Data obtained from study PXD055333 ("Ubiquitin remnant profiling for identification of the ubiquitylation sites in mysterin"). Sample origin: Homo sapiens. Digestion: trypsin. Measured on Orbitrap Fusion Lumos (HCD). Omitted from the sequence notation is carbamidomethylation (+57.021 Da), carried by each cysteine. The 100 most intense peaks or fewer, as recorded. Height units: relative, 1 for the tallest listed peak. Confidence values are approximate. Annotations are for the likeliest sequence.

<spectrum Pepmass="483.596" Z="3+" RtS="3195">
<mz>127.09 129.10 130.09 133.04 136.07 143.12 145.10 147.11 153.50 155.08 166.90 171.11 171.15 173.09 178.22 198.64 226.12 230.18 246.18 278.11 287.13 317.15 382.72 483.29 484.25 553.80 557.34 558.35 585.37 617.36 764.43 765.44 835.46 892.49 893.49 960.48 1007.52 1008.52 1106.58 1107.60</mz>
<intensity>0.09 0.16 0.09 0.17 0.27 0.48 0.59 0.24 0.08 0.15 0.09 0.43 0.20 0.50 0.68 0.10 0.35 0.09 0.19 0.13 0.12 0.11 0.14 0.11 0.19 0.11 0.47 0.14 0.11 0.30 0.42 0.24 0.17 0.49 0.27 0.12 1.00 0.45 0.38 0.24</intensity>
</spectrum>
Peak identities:
- 129.10: y1-H2O
- 130.09: y1-NH3
- 143.12: internal AV-CO
- 145.10: a2
- 147.11: y1
- 155.08: b2-H2O
- 171.11: internal AV
- 173.09: b2
- 226.12: b3-H2O
- 246.18: y2
- 382.72: y5^2
- 553.80: y9^2
- 617.36: y4
- 764.43: y5
- 765.44: y5 isotope
- 835.46: y6
- 892.49: y7
- 893.49: y7 isotope
- 1007.52: y8
- 1008.52: y8 isotope
- 1106.58: y9
Call: ATAVVDGAFK(gg)EVK
Estimated probability: 0.99
Mods: a diglycine remnant of ubiquitin on K10; Chemical formula: C64H105N17O21; Calculated mass: 1447.7671 Da; Share of listed intensity explained: 67%; Bonds covered: 9 of 12; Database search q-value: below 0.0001; Residues the ladder does not order: A1-T2, A3-V4, K10-E11